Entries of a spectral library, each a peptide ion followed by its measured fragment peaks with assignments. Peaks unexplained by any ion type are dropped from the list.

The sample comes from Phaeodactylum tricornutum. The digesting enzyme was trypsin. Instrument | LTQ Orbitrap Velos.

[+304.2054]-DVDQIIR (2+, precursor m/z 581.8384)
(112.086 9.81) imm(R-NH3)
(158.092 20.87) y1-NH3+
(175.118 100.00) y1+
(187.107 9.49) internal VD-CO
(215.102 10.86) internal VD
(244.092 20.79) internal DQ
(271.176 24.84) y2-NH3+
(288.202 13.34) y2+
(305.209 14.89) tag ion
(343.160 12.48) internal VDQ
(420.234 59.49) b1+
(512.313 10.20) y4-NH3+
(519.303 13.18) b2+
(529.344 65.03) y4+
(634.331 54.03) b3+
(743.438 44.90) y6+
(762.390 39.79) b4+
P(correct): 0.99

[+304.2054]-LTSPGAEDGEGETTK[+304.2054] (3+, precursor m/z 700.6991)
(102.055 31.93) imm(E)
(155.081 22.71) internal PG
(187.071 47.58) internal GE
(302.099 17.29) internal EDG
(305.210 35.18) tag ion
(418.294 78.81) b1+
(451.313 100.00) y1+
(470.188 27.64) internal PGAED
(501.333 16.52) b2-H2O+
(519.341 45.75) b2+
(552.362 91.80) y2+
(588.362 42.09) b3-H2O+
(606.373 85.21) b3+
(653.410 98.83) y3+
(760.442 34.72) b5+
(782.449 16.22) y4+
(821.456 15.31) y5-H2O+
(831.490 45.95) b6+
(839.473 87.45) y5+
(960.525 40.31) b7+
(1075.562 22.06) b8+
(1132.583 22.78) b9+
(1261.617 17.83) b10+
P(correct): 0.99

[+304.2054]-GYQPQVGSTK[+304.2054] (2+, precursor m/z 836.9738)
(136.075 18.62) imm(Y)
(325.187 16.49) internal PQV
(362.230 82.06) b1+
(497.298 63.81) a2+
(525.293 64.60) b2+
(625.353 21.33) a3+
(653.350 100.00) b3+
(696.416 25.81) y4+
(878.460 22.93) b5+
(1020.590 17.76) y7+
P(correct): 0.98

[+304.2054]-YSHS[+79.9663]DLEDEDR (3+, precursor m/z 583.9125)
(110.071 100.00) imm(H)
(158.091 11.10) y1-NH3+
(175.118 62.21) y1+
(225.098 11.33) internal SH
(290.145 25.39) y2+
(305.210 11.19) tag ion
(381.196 16.94) b4-H3PO4++
(419.185 31.62) y3+
(438.708 69.97) b5-H3PO4++
(440.276 9.52) a1+
(468.274 39.31) b1+
(487.698 22.74) b5++
(534.216 19.89) y4+
(537.291 22.69) b2-H2O+
(551.253 94.19) p-H3PO4+++
(555.304 47.53) b2+
(559.770 10.85) b7-H3PO4++
(617.287 19.57) b8-H3PO4++
(663.255 31.93) y5+
(776.341 28.86) y6+
(891.365 21.68) y7+
(960.391 36.11) y8-H3PO4+
P(correct): 0.99